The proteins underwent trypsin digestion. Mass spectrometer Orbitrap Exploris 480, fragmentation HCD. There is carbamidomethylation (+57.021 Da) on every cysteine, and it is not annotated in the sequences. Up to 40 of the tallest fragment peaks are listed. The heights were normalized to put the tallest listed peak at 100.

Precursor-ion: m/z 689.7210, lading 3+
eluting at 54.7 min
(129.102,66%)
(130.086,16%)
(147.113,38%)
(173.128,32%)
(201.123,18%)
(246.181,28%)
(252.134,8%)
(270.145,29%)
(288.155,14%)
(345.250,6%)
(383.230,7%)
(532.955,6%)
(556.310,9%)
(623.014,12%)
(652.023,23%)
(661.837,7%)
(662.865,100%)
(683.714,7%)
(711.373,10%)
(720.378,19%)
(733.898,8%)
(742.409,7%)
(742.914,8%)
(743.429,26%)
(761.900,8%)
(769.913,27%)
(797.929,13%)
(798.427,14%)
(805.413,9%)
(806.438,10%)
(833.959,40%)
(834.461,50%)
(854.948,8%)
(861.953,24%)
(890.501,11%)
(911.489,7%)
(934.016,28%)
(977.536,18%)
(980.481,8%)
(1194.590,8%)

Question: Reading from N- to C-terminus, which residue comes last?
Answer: Lysine (K)

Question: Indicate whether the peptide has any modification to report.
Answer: No reportable modification.

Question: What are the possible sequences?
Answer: {"LSSIKVDTRYTTTQQVVK": "99%"}

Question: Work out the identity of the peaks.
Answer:
* 147.113 = y1
* 246.181 = y2
* 345.250 = y3
* 173.128 = y3²⁺
* 662.865 = y11²⁺
* 720.378 = y12²⁺
* 769.913 = y13²⁺
* 833.959 = y14²⁺
* 890.501 = y15²⁺
* 934.016 = y16²⁺
* 623.014 = y16³⁺
* 977.536 = y17²⁺
* 652.023 = y17³⁺
* 201.123 = b2
* 288.155 = b3
* 743.429 = b7
* 733.898 = b13²⁺
* 797.929 = b14²⁺
* 861.953 = b15²⁺
* 911.489 = b16²⁺
* 129.102 = y1-H2O
* 130.086 = y1-NH3
* 711.373 = y12-H2O²⁺
* 270.145 = b3-H2O
* 383.230 = b4-H2O
* 683.714 = p-H2O³⁺
* 798.427 = b14²⁺ 13C
* 834.461 = y14²⁺ 13C